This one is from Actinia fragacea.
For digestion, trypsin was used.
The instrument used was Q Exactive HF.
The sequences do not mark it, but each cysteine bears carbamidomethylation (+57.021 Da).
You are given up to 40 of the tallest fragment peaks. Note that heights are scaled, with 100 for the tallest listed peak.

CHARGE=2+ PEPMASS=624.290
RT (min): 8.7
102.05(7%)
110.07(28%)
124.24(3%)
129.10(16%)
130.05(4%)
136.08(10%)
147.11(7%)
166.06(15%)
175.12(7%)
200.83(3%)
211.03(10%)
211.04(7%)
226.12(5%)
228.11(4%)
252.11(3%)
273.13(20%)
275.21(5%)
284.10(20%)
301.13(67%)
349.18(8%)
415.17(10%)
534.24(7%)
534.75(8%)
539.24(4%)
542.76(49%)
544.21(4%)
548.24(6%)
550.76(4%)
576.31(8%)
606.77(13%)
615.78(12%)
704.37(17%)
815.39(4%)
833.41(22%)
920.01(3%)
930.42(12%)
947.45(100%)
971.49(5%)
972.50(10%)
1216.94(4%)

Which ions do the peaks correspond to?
{"y(1)": 175.12, "y(3)": 349.18, "y(5)": 576.31, "y(6)": 704.37, "y(7)": 833.41, "y(8)": 947.45, "y(9)^2": 542.76, "b(2)": 301.13, "b(3)": 415.17, "b(4)": 544.21, "y(7)-H2O": 815.39, "y(8)-NH3": 930.42, "y(9)-NH3^2": 534.24, "a(2)": 273.13, "parent-NH3^2": 615.78, "internal HN": 252.11, "immonium E": 102.05, "immonium H": 110.07, "immonium Y": 136.08, "y(9)-NH3^2 isotope": 534.75}

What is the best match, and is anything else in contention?
1) YHNEQNLSSR | high

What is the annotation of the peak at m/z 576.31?
The peak at m/z 576.31 comes from y(5), that is, the last 5 residues (NLSSR), charge 1+.